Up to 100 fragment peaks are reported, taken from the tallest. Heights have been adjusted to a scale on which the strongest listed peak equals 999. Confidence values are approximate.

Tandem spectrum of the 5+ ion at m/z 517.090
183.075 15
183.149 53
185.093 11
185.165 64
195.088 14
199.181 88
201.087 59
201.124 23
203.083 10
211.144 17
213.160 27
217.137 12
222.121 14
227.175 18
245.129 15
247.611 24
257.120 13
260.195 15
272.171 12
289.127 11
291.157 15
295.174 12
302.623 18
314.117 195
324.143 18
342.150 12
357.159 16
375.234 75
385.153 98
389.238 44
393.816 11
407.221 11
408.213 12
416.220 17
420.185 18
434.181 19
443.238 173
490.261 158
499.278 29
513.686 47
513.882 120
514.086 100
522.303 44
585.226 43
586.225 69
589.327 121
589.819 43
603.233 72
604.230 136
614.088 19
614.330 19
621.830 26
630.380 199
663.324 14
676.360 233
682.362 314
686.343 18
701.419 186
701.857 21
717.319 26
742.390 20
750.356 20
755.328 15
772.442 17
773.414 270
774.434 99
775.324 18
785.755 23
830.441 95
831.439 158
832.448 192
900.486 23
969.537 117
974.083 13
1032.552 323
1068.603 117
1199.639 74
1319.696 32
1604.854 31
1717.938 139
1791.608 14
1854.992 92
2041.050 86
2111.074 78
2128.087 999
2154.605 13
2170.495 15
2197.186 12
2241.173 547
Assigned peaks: 682.362 y5, 1319.696 y12, 1604.854 y14, 1717.938 y15, 1854.992 y16, 2041.050 y18, 2128.087 y19, 2241.173 y20, 2111.074 y19-NH3, 211.144 b2-NH3, 513.686 precursor-NH3^5
Peptide call: KVLISGEHLERPAGLAIDYSTRR (prob. 0.90)
PTMs: none | Formula: C113H189N35O34 | Share of listed intensity explained: 34% | Bond coverage: 8 of 22 | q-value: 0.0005 | Order not shown by the fragments: K1-L3, G6-E7, E10-R11, P12-D18, Y19-R23

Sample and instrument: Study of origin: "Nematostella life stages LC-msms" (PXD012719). Organism(s): Nematostella vectensis. The sample was digested using trypsin. The mass spectrometer used for acquisition was Q Exactive. Peaks come from MaxQuant's processed lists, in which most multiply charged fragments are given as 1+.